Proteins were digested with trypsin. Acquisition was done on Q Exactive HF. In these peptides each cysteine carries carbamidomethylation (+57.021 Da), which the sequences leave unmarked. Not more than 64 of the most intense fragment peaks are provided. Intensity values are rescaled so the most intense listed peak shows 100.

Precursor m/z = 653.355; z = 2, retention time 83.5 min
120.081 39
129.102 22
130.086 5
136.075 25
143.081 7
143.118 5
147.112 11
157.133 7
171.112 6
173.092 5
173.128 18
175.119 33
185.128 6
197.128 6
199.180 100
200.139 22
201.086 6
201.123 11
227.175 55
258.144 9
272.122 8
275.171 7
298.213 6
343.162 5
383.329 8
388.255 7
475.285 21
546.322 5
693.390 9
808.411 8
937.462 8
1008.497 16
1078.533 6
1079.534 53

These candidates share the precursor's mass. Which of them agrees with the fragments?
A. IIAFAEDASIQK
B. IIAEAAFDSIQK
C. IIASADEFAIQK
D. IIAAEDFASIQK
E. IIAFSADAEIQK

Which one? D, IIAAEDFASIQK.

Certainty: 0.99
Peaks accounted for:
  147.112 y1
  275.171 y2
  388.255 y3
  475.285 y4
  546.322 y5
  693.390 y6
  808.411 y7
  937.462 y8
  1008.497 y9
  1079.534 y10
  227.175 b2
  298.213 b3
  129.102 y1-H2O
  130.086 y1-NH3
  258.144 y2-NH3
  199.180 a2
  143.081 internal AA
  157.133 internal IA-CO
  173.092 internal AE-CO
  173.128 internal SI-CO
  185.128 internal IA
  201.086 internal AE
  201.123 internal SI
  272.122 internal AAE
  120.081 Imm-F